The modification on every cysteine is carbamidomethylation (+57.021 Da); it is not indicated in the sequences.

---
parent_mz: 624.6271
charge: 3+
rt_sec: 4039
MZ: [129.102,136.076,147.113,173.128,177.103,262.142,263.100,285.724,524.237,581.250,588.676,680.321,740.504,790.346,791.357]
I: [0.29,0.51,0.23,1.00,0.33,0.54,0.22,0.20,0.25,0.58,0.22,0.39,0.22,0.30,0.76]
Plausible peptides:
  TVETDGYNAIQVGFDDK | 90%
Modified residues: none | Elemental formula: C81H122N20O31 | Mass error: +0.5 ppm | Matched intensity: 79% | Bonds covered: 5 of 16 | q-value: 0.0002 | Protein's organism: Streptococcus pneumoniae
Fragment matches:
ion	m/z
y1	147.11
y2	262.14
y4	524.24
y5	581.25
y6	680.32
y1-H2O	129.10
y7-NH3	791.36
a2	173.13
int FD	263.10
Imm-Y	136.08

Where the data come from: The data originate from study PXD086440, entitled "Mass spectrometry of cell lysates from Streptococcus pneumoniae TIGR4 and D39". The study covers Streptococcus pneumoniae TIGR4 and Streptococcus pneumoniae D39. Sample conditions: strain: TIGR4; genotype: wild type; material: cell lysate; extract: size-exclusion fractions 4-5, >10 kDa, SDS-PAGE band. The proteins had been digested by trypsin. Instrument for these spectra: Q Exactive HF.